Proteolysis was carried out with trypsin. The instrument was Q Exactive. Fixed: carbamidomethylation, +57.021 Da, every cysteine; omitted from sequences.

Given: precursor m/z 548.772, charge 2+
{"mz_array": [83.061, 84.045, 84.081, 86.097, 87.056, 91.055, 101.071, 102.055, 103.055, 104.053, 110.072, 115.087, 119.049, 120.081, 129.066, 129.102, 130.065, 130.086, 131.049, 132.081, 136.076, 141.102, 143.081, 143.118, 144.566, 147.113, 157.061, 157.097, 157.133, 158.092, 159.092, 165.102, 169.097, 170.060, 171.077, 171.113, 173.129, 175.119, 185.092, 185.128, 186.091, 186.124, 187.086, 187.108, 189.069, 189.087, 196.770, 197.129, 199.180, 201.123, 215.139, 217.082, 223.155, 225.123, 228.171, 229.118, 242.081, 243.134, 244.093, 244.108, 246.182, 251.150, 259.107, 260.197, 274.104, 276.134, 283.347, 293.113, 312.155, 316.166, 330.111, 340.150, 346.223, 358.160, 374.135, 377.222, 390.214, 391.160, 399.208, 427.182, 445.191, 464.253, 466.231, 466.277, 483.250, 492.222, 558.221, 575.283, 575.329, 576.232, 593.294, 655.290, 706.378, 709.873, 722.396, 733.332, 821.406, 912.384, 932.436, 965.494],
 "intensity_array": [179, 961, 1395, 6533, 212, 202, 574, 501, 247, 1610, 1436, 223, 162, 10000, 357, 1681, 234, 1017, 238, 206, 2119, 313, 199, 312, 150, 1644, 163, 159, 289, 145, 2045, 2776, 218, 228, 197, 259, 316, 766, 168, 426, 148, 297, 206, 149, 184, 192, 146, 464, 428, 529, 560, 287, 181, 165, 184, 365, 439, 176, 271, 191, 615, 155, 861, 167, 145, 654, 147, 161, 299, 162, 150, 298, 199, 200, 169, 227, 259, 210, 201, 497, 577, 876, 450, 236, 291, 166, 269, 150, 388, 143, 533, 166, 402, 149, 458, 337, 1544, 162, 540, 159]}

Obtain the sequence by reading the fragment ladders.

Precursor m/z 548.772, charge 2+, neutral mass 1095.529 Da.

With water plus a proton (19.018) as the starting point, the y ladder from the C-terminus reads:
y1 147.113: +128.095 = K
y2 246.182: +99.069 = V
y3 377.222: +131.040 = M
y4 464.253: +87.031 = S
y5 593.294: +129.041 = E
y6 706.378: +113.084 = L/I
y7 821.406: +115.028 = D
What remains between the final y ion and the whole peptide (MH+)? 275.13 = maybe F + Q, or K + M(+15.99); order not shown

Stepping through the b ions from the N-terminus, beginning from a proton (1.007):
b2 276.134: +275.127 = maybe F + Q, or K + M(+15.99); order not shown
b3 391.160: +115.026 = D

That gives <gap 275.127>DLESMVK; these steps do not settle the rest. Each L may be isoleucine.

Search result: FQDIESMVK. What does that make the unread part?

- FQ: calculated 275.127, observed 275.127
The peptide's calculated mass is 1095.527 Da.

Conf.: 0.99
Peaks accounted for:
84.045  immonium E-H2O
84.081  immonium K-NH3
86.097  immonium L/I
101.071  immonium Q
102.055  immonium E
104.053  immonium M
120.081  immonium F
129.102  y1-H2O
130.086  y1-NH3
147.113  y1
189.087  int(ES-CO)
201.123  int(DI-CO)
215.139  int(IE-CO)
217.082  int(ES)
225.123  int(IE-H2O)
228.171  y2-H2O
229.118  int(DI)
243.134  int(IE)
244.093  int(QD)
246.182  y2
259.107  b2-NH3
276.134  b2
340.150  int(DIE-H2O)
358.160  int(DIE)
374.135  b3-NH3
377.222  y3
391.160  b3
445.191  int(DIES)
464.253  y4
466.231  y8-H2O²⁺
575.283  y5-H2O
593.294  y5
706.378  y6
821.406  y7